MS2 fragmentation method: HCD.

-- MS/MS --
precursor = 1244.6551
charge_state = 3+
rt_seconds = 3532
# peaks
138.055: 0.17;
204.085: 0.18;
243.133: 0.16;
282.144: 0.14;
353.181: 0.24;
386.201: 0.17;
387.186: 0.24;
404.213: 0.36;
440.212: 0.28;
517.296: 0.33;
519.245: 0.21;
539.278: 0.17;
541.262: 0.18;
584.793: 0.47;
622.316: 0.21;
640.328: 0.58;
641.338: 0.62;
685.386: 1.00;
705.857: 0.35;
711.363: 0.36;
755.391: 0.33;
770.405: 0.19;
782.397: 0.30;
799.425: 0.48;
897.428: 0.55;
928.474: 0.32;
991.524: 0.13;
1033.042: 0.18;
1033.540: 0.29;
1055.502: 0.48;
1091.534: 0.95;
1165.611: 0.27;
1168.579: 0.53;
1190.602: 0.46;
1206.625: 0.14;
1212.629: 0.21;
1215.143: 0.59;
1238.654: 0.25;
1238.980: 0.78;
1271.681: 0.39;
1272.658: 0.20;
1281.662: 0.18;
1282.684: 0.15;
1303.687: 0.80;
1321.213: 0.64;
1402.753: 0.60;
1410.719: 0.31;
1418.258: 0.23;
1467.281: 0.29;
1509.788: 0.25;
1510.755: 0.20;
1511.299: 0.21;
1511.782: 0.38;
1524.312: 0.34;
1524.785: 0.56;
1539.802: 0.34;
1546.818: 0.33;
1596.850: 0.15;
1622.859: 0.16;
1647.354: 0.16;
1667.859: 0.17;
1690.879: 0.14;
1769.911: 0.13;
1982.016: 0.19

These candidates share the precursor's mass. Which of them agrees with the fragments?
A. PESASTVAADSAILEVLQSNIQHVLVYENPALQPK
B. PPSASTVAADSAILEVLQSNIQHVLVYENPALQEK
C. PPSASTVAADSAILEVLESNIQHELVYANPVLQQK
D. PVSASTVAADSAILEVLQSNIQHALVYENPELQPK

The peptide is PPSASTVAADSAILEVLQSNIQHVLVYENPALQEK (B). For the b and y ions, the match counts are 1 for A, 37 for B, 19 for C and 3 for D.

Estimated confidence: 99%
Peak labels: 243.133 = internal LE, 282.144 = b3, 353.181 = b4, 386.201 = y3-H2O, 387.186 = y3-NH3, 404.213 = y3, 440.212 = b5, 517.296 = y4, 539.278 = internal PALQE, 541.262 = b6, 622.316 = b7-H2O, 640.328 = b7, 685.386 = y6, 711.363 = b8, 770.405 = y13 2+, 782.397 = b9, 799.425 = y7, 897.428 = b10, 928.474 = y8, 991.524 = y17 2+, 1055.502 = b12, 1091.534 = y9, 1165.611 = b23 2+, 1168.579 = b13, 1190.602 = y10, 1206.625 = b24-NH3 2+, 1215.143 = b24 2+, 1238.654 = p-H2O 3+, 1238.980 = p-NH3 3+, 1271.681 = b25 2+, 1281.662 = b14, 1282.684 = y22 2+, 1303.687 = y11, 1321.213 = b26 2+, 1402.753 = y12, 1410.719 = b15, 1418.258 = y25 2+, 1467.281 = b28 2+, 1509.788 = b16, 1511.299 = y27 2+, 1539.802 = y13, 1546.818 = y28 2+, 1622.859 = b17, 1667.859 = y14, 1982.016 = y17